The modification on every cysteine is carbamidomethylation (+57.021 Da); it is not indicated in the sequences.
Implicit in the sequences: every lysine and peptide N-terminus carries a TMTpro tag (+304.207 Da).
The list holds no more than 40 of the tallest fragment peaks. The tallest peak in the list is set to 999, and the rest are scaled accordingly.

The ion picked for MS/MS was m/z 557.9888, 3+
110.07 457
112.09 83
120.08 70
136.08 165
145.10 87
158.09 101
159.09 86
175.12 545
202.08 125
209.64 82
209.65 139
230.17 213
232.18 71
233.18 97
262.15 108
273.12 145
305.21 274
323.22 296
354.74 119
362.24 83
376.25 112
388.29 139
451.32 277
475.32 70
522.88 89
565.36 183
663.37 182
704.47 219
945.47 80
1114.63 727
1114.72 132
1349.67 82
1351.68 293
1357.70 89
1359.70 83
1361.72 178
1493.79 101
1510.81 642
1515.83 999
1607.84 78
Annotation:
112.09,R-NH3 immonium
158.09,y1-NH3+
175.12,y1+
305.21,tag ion
354.74,y3++
376.25,b1+
Interpretation: ALGSSEDTKR (prob. 90%)
Modified residues: only the fixed ones
Formula: C58[13C]14H124N16[15N]4O24
Calculated mass: 1670.9448 Da
Bond coverage: 3 of 9
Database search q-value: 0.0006
From protein: Emerin isoform X1 (EMD, A0A9F2NGC7)
Location: 355-364
Organism: Python bivittatus
Observed mass: 1670.945 Da
Residues whose order the peaks leave open: L2-D7, T8-K9

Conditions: Species: Python bivittatus. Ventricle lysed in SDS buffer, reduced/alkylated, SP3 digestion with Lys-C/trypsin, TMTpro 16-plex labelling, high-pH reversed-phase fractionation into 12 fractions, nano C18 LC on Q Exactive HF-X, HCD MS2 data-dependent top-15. Experimental condition: material: heart ventricle tissue; mixed: pooled feeding timepoints (TMT multiplex). The protease here was trypsin. Mass spectrometer: Q Exactive HF-X. Fragments with a clear isotope pattern were recalculated as singly charged ions.